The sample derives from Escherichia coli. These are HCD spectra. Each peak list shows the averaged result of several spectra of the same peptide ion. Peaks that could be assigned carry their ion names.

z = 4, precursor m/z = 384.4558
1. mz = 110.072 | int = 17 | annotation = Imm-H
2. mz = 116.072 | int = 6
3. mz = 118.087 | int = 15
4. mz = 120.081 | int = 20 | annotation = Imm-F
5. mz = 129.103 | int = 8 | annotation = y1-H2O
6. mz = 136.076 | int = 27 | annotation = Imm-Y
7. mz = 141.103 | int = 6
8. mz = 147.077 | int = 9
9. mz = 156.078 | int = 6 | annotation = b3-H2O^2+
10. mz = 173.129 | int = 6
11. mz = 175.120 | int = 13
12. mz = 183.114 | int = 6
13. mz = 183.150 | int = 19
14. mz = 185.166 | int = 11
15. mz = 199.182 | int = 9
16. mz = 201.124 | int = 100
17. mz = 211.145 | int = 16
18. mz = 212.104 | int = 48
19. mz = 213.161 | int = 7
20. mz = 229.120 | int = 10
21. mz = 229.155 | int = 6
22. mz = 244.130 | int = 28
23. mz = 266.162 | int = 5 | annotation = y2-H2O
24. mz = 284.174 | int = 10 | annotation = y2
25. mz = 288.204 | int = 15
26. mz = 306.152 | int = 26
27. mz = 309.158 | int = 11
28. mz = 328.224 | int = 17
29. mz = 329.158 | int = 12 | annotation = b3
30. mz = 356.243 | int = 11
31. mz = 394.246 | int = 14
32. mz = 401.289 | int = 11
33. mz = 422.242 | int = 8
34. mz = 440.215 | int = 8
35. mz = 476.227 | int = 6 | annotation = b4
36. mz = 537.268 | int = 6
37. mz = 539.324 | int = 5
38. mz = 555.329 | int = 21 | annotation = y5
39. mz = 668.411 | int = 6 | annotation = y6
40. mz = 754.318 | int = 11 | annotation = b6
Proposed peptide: GDRFYDLISALHK [99%]
Modifications: none
Chemical formula: C70H107N19O20
Calculated mass: 1533.7940 Da
Bonds covered: 6 of 12
Protein's organism: Escherichia coli